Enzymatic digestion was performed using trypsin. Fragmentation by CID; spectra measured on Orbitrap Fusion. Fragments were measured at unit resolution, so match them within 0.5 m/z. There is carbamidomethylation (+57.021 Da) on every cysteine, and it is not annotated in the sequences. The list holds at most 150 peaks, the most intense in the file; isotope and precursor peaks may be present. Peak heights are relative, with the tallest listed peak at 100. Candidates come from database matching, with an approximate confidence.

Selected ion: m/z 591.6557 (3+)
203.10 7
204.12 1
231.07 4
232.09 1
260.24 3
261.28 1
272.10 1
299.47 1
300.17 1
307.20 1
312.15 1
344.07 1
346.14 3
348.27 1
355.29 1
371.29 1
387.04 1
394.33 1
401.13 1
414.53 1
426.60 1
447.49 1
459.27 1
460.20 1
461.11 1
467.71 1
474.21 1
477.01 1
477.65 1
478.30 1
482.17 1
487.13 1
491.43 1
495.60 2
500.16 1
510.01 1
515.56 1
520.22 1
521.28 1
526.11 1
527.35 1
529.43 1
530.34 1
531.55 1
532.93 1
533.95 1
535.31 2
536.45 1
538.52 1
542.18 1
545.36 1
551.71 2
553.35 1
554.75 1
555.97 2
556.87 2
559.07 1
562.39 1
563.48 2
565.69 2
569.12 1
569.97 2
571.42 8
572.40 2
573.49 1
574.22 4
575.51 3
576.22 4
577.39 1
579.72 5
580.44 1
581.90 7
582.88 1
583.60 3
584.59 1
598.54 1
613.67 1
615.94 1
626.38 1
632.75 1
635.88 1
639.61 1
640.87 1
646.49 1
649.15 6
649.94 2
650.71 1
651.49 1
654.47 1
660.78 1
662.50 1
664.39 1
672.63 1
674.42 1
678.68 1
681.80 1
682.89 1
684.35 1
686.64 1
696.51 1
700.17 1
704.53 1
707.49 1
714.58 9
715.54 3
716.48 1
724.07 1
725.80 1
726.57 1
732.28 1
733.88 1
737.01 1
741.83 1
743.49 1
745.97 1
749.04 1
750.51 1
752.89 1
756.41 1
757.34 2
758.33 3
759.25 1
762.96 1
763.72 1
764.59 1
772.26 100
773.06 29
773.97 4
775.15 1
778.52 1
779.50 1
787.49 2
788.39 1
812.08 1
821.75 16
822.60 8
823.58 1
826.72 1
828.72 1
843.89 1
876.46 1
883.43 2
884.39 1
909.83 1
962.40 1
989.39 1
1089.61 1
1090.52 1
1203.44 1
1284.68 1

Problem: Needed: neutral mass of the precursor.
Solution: First m/z − 1.00728, then × 3: 1771.945 Da.

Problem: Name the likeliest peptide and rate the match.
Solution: MVDMLNAGEKLPVDLK
Est. probability: 0.99
Alternative assignments: none close

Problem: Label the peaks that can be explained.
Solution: 260.24 [y2]; 571.42 [y5]; 649.15 [y12++]; 714.58 [y13++]; 772.26 [y14++]; 821.75 [y15++]; 231.07 [b2]; 346.14 [b3]; 758.33 [b7-NH3]; 203.10 [a2]; 572.40 [y5 isotope]; 759.25 [b7-NH3 isotope]